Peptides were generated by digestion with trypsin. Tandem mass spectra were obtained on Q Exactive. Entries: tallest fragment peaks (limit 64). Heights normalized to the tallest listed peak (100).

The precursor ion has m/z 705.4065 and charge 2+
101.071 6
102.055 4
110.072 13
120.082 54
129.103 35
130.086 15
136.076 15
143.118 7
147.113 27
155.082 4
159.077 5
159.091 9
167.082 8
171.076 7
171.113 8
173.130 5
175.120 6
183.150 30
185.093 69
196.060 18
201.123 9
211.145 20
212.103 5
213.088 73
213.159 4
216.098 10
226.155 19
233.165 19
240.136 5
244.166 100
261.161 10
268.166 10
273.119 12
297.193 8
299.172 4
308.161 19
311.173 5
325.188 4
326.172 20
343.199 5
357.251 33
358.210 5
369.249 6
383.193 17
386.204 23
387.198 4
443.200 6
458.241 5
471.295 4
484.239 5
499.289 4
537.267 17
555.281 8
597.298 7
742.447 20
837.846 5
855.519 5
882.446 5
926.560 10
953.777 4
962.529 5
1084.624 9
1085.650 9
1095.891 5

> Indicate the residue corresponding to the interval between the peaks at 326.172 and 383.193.
The observed gap, 57.021, agrees with the residue mass of glycine (G), 57.021.

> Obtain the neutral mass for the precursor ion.
Computed: 1408.798 Da. Method: (m/z − 1.00728) × 2.

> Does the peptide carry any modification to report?
No modifications to list.

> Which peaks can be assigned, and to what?
y2 = 244.166, b2 = 213.088, a2 = 185.093, y1-H2O = 129.103, y3 = 357.251, int(PL-CO) = 183.150, y1 = 147.113, int(ISQG) = 386.204, int(PL) = 211.145, b3 = 326.172, y7 = 742.447, b3-H2O = 308.161, y2-H2O = 226.155, b6-H2O = 537.267, b4 = 383.193, y1-NH3 = 130.086, int(SQG) = 273.119, int(SQ) = 216.098, int(PLG) = 268.166, y9 = 926.560, int(IS) = 201.123, b6 = 555.281, int(LG) = 171.113, int(LG-CO) = 143.118, immonium Q = 101.071, int(LGTA) = 343.199, int(GT) = 159.077, b5 = 484.239, int(IS-CO) = 173.130, int(QGI) = 299.172

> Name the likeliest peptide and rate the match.
DPLGTAISQGILPK
Conf.: near certain

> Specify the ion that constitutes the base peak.
m/z: 244.166 | Ion: y2 | Description: the last 2 residues (PK), charge 1+